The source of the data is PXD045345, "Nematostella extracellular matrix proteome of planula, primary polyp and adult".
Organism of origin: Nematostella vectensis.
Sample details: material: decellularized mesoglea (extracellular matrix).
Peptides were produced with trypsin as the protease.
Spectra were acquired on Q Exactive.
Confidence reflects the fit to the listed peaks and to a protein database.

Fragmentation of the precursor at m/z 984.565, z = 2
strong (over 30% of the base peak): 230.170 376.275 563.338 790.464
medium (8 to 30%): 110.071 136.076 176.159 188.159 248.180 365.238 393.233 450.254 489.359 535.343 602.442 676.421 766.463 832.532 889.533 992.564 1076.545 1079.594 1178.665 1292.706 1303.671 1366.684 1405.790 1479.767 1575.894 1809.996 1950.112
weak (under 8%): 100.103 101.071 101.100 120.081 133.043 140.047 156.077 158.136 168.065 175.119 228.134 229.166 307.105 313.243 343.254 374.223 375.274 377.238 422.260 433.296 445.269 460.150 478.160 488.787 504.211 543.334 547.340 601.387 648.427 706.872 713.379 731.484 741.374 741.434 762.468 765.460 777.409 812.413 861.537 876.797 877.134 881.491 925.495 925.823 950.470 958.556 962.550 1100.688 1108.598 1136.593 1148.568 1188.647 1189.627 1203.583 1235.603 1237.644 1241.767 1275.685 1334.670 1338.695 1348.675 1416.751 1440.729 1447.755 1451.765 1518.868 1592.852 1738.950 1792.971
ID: (+229.16)-YGLINVSC(+57.02)TELIK(+229.16), high
PTMs: a TMT 6/10/11-plex tag on the N-terminus, carbamidomethylation on C8 and a TMT 6/10/11-plex tag on K13
Elemental formula: C83[13C]8H152N18[15N]2O25S
Intensity explained: 68%
Bonds covered: 12 of 12
Taxon: Nematostella vectensis
Residues whose order the peaks leave open: none
Peak labels: 133.043 -> C(cam) immonium, 136.076 -> Y immonium, 228.134 -> int(IN), 230.170 -> intact tag, 365.238 -> a1+, 376.275 -> y1+, 393.233 -> b1+, 422.260 -> a2+, 450.254 -> b2+, 478.160 -> int(SC(+57.02)TE), 489.359 -> y2+, 504.211 -> int(C(+57.02)TEL), 535.343 -> a3+, 563.338 -> b3+, 602.442 -> y3+, 648.427 -> a4+, 676.421 -> b4+, 731.484 -> y4+, 762.468 -> a5+, 790.464 -> b5+, 832.532 -> y5+, 861.537 -> a6+, 889.533 -> b6+, 958.556 -> b7-H2O+, 992.564 -> y6+, 1079.594 -> y7+, 1108.598 -> a8+, 1136.593 -> b8+, 1178.665 -> y8+, 1237.644 -> b9+, 1275.685 -> y9-NH3+, 1292.706 -> y9+, 1338.695 -> a10+, 1348.675 -> b10-H2O+, 1366.684 -> b10+, 1405.790 -> y10+, 1451.765 -> a11+, 1479.767 -> b11+, 1518.868 -> y11+, 1575.894 -> y12+, 1592.852 -> b12+